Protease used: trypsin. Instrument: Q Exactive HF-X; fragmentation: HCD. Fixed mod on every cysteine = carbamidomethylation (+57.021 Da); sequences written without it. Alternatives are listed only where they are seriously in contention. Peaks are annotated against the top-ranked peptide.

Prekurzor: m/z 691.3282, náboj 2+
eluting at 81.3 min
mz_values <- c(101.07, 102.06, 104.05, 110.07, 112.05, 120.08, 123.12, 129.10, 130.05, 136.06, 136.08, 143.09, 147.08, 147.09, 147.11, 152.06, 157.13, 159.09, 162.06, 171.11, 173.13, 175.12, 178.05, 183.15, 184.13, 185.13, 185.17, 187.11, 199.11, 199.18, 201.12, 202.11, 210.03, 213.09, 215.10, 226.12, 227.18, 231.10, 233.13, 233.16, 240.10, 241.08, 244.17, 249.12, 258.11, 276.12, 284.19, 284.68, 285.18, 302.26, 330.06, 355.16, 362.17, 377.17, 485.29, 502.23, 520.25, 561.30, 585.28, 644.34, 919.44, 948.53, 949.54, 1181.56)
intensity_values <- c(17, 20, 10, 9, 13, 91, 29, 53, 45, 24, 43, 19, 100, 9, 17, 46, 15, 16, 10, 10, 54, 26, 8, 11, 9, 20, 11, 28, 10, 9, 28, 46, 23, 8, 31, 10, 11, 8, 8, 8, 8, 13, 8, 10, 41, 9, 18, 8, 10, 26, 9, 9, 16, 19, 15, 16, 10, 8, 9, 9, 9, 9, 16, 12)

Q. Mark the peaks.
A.
y1 147.08
y2 276.12
y3 377.17
y9 919.44
b2 215.10
b3 362.17
b5 520.25
y1-NH3 130.05
y2-H2O 258.11
b5-H2O 502.23
a2 187.11
Imm-Q 101.07
Imm-E 102.06
Imm-F 120.08

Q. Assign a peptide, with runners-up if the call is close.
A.
  DVFTGIGSEVTEQ | near certain, 99%

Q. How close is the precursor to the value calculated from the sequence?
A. The calculated m/z is 691.3277, so the error is +0.7 ppm.

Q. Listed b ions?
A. b2, b3 and b5.

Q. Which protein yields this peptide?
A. Photosystem II CP47 reaction center protein (psbB, D1J718), residues 478 to 490.